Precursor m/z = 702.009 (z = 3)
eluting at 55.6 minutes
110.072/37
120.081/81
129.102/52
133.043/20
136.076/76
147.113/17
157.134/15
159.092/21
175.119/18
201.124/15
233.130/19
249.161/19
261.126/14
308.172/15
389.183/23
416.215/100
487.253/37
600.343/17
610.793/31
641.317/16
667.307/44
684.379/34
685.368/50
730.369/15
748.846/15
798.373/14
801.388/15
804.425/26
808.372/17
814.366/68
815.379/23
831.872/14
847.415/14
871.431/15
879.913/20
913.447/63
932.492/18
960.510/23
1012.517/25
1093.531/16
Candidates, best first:
1. HESAEIFVVC[Carbamidomethyl]QGFLAPD[Carbamidomethyl]K (75%)
Precursor neutral mass: 2103.005 Da
Explained peaks:
110.072/37 H immonium
120.081/81 F immonium
129.102/52 y1-18
133.043/20 C(cam) immonium
136.076/76 ?
147.113/17 y1
157.134/15 ?
159.092/21 ?
175.119/18 ?
201.124/15 ?
233.130/19 ?
249.161/19 ?
261.126/14 ?
308.172/15 ?
389.183/23 ?
416.215/100 y3
487.253/37 y4
600.343/17 y5
610.793/31 ?
641.317/16 ?
667.307/44 b6
684.379/34 ?
685.368/50 ?
730.369/15 y6-17
748.846/15 ?
798.373/14 ?
801.388/15 ?
804.425/26 y7
808.372/17 ?
814.366/68 b7
815.379/23 ?
831.872/14 ?
847.415/14 ?
871.431/15 ?
879.913/20 ?
913.447/63 b8
932.492/18 y8
960.510/23 ?
1012.517/25 b9
1093.531/16 ?

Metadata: Sample origin: Homo sapiens. Sample conditions: material: cell lysate affinity pull-down. Digestion: trypsin. These are HCD spectra acquired on Q Exactive Plus.